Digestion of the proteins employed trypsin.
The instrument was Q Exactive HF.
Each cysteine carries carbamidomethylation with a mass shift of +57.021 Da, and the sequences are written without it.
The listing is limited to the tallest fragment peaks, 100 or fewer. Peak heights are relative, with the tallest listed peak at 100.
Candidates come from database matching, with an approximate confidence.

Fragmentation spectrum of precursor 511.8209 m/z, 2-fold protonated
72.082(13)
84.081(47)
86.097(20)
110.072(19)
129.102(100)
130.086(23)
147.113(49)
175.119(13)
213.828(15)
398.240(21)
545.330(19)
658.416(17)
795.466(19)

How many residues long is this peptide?
Its length is 9 residues.

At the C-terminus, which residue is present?
K (lysine).

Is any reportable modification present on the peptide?
No, none to report.

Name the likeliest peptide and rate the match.
KVHITSPIK
Certainty: 0.99

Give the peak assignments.
imm. V 72.08
imm. K-NH3 84.08
imm. L/I 86.10
imm. H 110.07
y1-H2O 129.10
y1-NH3 130.09
y1 147.11
y7 2+ 398.24
y5 545.33
y6 658.42
y7 795.47

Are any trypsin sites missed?
1 left uncut: after K1.

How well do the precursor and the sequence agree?
Using the theoretical m/z of 511.8215, one obtains an error of -1.1 ppm.